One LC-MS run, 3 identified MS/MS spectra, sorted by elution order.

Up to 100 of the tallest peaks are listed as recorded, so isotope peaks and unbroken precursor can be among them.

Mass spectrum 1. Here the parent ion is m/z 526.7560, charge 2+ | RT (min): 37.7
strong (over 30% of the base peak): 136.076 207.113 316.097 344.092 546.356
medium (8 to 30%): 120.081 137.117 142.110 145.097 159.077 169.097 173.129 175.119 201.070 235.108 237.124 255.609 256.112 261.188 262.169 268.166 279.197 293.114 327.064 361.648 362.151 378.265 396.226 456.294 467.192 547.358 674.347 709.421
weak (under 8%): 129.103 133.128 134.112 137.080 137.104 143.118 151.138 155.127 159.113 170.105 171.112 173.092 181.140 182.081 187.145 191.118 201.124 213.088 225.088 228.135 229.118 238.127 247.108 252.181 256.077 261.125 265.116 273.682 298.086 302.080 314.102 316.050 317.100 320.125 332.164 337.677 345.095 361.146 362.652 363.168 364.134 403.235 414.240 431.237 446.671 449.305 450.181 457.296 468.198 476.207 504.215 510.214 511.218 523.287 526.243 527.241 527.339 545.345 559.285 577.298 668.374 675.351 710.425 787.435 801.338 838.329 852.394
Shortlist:
#1 DC[+125.0477]YPAVQK[+4.0251] (90%)
Ion assignments:
m/z 151.138: y1
m/z 279.197: y2
m/z 378.265: y3
m/z 449.305: y4
m/z 546.356: y5
m/z 273.682: y5^2
m/z 709.421: y6
m/z 344.092: b2
m/z 133.128: y1-H2O
m/z 134.112: y1-NH3
m/z 261.188: y2-H2O
m/z 262.169: y2-NH3
m/z 316.097: a2
m/z 268.166: PAV internal
m/z 332.164: YPA internal
m/z 396.226: PAVQ internal
m/z 136.076: imm(Y)
m/z 137.080: imm(Y) isotope
m/z 317.100: a2 isotope
m/z 345.095: b2 isotope
m/z 547.358: y5 isotope
m/z 710.425: y6 isotope

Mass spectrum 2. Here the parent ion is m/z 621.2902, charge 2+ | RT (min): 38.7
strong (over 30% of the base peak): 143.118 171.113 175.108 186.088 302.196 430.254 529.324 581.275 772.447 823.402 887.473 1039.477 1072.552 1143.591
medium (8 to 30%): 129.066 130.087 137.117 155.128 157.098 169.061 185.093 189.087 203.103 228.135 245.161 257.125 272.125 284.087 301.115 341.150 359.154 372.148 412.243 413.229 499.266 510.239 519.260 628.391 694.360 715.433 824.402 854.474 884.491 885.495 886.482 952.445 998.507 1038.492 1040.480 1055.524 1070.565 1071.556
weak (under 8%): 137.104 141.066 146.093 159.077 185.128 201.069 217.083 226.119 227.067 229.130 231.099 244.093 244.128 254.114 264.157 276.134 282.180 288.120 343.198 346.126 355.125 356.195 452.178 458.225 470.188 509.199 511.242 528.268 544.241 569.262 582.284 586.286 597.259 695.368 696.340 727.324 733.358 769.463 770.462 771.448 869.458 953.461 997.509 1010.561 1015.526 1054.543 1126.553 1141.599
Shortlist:
#1 TTSEELAC[+125.0477]PR[+10.0083] (90%)
Ion assignments:
m/z 185.128: y1
m/z 282.180: y2
m/z 510.239: y3
m/z 581.275: y4
m/z 694.360: y5
m/z 823.402: y6
m/z 952.445: y7
m/z 1039.477: y8
m/z 203.103: b2
m/z 185.093: b2-H2O
m/z 272.125: b3-H2O
m/z 175.108: a2
m/z 511.242: y3 isotope
m/z 582.284: y4 isotope
m/z 695.368: y5 isotope
m/z 824.402: y6 isotope
m/z 1040.480: y8 isotope

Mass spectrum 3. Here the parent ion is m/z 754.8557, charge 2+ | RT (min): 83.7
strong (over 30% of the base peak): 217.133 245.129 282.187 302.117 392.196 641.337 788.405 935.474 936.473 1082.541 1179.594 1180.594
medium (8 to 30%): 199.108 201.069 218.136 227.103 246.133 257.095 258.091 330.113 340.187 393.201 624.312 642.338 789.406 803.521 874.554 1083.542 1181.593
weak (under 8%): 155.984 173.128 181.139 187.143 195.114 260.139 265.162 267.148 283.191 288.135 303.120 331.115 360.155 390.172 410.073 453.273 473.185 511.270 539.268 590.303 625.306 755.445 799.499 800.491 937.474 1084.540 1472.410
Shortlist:
#1 TC[+125.0477]PFFFPFDTR[+6.0201] (90%)
Ion assignments:
m/z 181.139: y1
m/z 282.187: y2
m/z 641.337: y5
m/z 788.405: y6
m/z 935.474: y7
m/z 1082.541: y8
m/z 1179.594: y9
m/z 590.303: y9^2
m/z 330.113: b2
m/z 265.162: y2-NH3
m/z 624.312: y5-NH3
m/z 302.117: a2
m/z 217.133: PF-CO internal
m/z 245.129: PF internal
m/z 360.155: PFD internal
m/z 392.196: PFF internal
m/z 473.185: C[+125.0477]PF internal
m/z 539.268: PFFF internal
m/z 218.136: PF-CO internal isotope
m/z 246.133: PF internal isotope
m/z 283.191: y2 isotope
m/z 303.120: a2 isotope
m/z 331.115: b2 isotope
m/z 393.201: PFF internal isotope
m/z 642.338: y5 isotope
m/z 789.406: y6 isotope
m/z 936.473: y7 isotope
m/z 937.474: y7 2nd isotope
m/z 1083.542: y8 isotope
m/z 1084.540: y8 2nd isotope
m/z 1180.594: y9 isotope
m/z 1181.593: y9 2nd isotope

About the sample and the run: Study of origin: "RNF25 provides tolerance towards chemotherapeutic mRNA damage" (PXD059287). The material is from Homo sapiens. Sample details: strain: HAP1; material: cells; dose: 5 µM; time: 4 hours; extract: diGly (ubiquitin remnant) peptide enrichment. The proteins had been digested by trypsin. Instrument: Q Exactive Plus; fragmentation: HCD.